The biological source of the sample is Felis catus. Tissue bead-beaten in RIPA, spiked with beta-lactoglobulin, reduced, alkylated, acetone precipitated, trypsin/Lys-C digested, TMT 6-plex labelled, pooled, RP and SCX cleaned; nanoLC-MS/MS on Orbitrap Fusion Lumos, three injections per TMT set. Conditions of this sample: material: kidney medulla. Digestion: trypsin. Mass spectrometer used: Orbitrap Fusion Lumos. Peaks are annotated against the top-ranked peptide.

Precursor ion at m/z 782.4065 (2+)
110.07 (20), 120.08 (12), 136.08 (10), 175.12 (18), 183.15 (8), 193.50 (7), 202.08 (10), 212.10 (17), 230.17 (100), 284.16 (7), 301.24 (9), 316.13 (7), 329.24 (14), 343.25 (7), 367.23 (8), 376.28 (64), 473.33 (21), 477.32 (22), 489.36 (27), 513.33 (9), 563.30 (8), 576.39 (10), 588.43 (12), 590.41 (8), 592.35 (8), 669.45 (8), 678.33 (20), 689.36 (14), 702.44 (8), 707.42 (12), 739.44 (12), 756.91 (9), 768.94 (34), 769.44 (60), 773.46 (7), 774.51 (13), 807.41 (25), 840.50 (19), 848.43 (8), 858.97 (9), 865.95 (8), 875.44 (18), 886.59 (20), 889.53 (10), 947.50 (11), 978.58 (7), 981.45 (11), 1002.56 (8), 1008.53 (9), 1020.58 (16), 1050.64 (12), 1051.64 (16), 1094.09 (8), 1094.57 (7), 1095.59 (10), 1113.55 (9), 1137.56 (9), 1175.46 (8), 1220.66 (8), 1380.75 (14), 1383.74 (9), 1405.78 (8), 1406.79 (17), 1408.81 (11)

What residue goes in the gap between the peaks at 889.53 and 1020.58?
The gap comes to 131.05. The residue that fits is methionine (M), residue mass 131.04.

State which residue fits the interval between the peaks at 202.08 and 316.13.
Here the gap is 114.05, a match for asparagine (N) with its residue mass of 114.04.

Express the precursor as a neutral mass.
Using (m/z − 1.00728) × 2, the mass is 1562.798 Da.

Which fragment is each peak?
376.28 is y1 +K(+229.16), 489.36 is y2 +L, 588.43 is y3 +V, 774.51 is y4 +W, 889.53 is y5 +D, 1020.58 is y6 +M, 202.08 is b2 +SN, 316.13 is b3 +N, 1002.56 is y6-H2O, 230.17 is intact tag

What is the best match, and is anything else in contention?
  SNNVEMDWVLK(+229.16), probability 0.99

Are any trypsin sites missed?
None were missed.